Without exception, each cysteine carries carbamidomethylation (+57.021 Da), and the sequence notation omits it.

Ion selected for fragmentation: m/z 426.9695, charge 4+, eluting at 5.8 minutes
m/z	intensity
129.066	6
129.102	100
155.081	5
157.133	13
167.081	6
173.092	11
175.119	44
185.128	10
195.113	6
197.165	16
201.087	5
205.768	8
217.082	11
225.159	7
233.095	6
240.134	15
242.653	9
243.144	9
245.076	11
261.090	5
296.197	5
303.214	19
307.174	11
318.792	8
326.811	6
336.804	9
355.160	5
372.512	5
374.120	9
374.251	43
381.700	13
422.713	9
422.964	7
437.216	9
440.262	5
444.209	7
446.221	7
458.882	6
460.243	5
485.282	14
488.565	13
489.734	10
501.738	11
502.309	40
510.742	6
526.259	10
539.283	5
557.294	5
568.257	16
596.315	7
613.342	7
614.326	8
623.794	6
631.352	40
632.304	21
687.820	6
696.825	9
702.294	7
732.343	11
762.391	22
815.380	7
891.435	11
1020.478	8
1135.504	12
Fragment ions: 175.119 y1, 303.214 y2, 374.251 y3, 502.309 y4, 631.352 y5, 762.391 y6, 381.700 y6++, 891.435 y7, 446.221 y7++, 1020.478 y8, 510.742 y8++, 1135.504 y9, 568.257 y9++, 632.304 y10++, 696.825 y11++, 732.343 y12++, 488.565 y12+++, 526.259 y13+++, 485.282 y4-NH3, 243.144 y4-NH3++, 613.342 y5-H2O, 614.326 y5-NH3, 307.174 y5-H2O++, 437.216 y7-H2O++, 501.738 y8-H2O++, 623.794 y10-NH3++, 687.820 y11-H2O++, 225.159 b2-NH3, 296.197 b3-NH3, 422.713 prec-NH3++++, 157.133 int LA-CO, 173.092 int AE-CO, 185.128 int LA, 201.087 int AE, 217.082 int DE-CO, 233.095 int EM-CO, 245.076 int DE, 261.090 int EM, 374.120 int DEE, 444.209 int AEKD, 422.964 prec-NH3++++ M+1
Sequence: KLAEKDEEMEQAKR (99%)
Mods: none; Elemental formula: C70H121N21O26S; Theoretical neutral mass: 1703.8512 Da

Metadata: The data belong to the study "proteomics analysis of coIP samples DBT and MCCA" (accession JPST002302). The sample was sourced from Mus musculus. The sample: treatment: IgG control pull-down. The peptides result from digestion with trypsin. Spectra were acquired by HCD fragmentation; the instrument was Q Exactive.